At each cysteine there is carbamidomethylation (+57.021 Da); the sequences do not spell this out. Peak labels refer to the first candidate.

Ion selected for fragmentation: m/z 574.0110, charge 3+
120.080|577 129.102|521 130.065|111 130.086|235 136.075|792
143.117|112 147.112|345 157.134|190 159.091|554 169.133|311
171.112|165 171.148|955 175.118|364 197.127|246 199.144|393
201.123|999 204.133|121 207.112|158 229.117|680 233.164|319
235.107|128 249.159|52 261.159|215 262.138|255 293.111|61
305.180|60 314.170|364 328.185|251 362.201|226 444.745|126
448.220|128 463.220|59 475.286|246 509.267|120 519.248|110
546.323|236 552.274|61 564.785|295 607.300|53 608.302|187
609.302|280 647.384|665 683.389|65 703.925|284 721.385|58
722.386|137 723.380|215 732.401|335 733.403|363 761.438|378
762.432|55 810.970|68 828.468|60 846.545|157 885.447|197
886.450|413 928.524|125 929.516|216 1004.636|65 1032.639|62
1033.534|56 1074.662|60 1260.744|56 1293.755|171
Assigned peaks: {"147.112": "y1", "262.138": "y2", "448.220": "y3", "519.248": "y4", "828.468": "y7", "1293.755": "y11", "647.384": "y11^2", "703.925": "y12^2", "761.438": "y13^2", "810.970": "y14^2", "199.144": "b2", "314.170": "b3", "129.102": "y1-H2O", "130.086": "y1-NH3", "171.148": "a2", "328.185": "internal VDL", "159.091": "imm(W)"}
Sequences that fit: {"VVDLPVLRPLVAWDK": "99%"}
Mods: none | Elemental formula: C82H134N20O20 | Theoretical neutral mass: 1719.0083 Da | Bonds covered: 9 of 14 | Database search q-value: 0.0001 | Observed mass: 1719.011 Da | Stretches of unproven order: P5-R8, P9-V11

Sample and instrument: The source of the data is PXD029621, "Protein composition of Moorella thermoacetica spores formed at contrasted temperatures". The sample was taken from Moorella thermoacetica ATCC 39073. Sample details: strain: ATCC 39073; material: spores; treatment: sporulation at 55 °C; medium: meat liver agar; extract: total spore protein extract. Digestion was done with trypsin. MS/MS on Exactive Plus, fragmentation by HCD.